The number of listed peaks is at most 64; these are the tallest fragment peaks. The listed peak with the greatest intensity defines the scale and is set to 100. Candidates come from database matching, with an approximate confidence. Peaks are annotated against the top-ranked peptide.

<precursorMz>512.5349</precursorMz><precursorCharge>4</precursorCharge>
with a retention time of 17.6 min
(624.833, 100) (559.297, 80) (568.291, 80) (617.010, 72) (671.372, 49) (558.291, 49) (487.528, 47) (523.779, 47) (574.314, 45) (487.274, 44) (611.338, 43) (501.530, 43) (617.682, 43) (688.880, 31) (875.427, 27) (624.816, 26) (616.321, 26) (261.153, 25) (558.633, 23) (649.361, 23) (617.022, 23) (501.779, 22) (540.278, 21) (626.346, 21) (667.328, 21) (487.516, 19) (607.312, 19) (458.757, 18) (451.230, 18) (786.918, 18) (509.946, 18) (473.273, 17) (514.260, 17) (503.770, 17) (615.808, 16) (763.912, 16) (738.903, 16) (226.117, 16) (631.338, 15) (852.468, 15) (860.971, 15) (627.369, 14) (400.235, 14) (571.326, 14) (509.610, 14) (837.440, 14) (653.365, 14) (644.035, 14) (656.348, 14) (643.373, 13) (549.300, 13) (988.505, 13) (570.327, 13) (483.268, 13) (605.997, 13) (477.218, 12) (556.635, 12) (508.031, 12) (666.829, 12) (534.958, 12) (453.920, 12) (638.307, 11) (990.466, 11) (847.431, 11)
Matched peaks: y2 at 261.153 | y8(2+) at 503.770 | y9(2+) at 568.291 | y10(2+) at 624.833 | y11(2+) at 688.880 | y15(2+) at 860.971 | y15(3+) at 574.314 | y16(3+) at 617.010 | y17(3+) at 649.361 | y17(4+) at 487.274 | b6 at 558.291 | b7 at 671.372 | b8(2+) at 400.235 | b14(2+) at 763.912 | b14(3+) at 509.610 | b15(2+) at 837.440 | b15(3+) at 558.633 | y10-17(2+) at 616.321 | b6-18 at 540.278 | b7-18 at 653.365 | a7 at 643.373 | precursor-18(4+) at 508.031 | int. PKGSSL at 570.327 | y17(4+)+i at 487.528 | b14(3+)+i at 509.946
Candidate: TPKGSSLKIEERAEFLNK
P(correct): 0.99
Alternatives: none in contention
PTMs: none
Calculated mass: 2046.1110 Da
Matched intensity: 50%
Cleavages seen: 11 of 17
Stretches of unproven order: G4-S6, E11-E14, N17-K18

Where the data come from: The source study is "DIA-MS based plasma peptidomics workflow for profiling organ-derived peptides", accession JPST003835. Sample source (organism): Mus musculus. Sample conditions: material: kidney; extract: endogenous peptide extract. The samples were not digested with a protease. Spectra were acquired on timsTOF HT.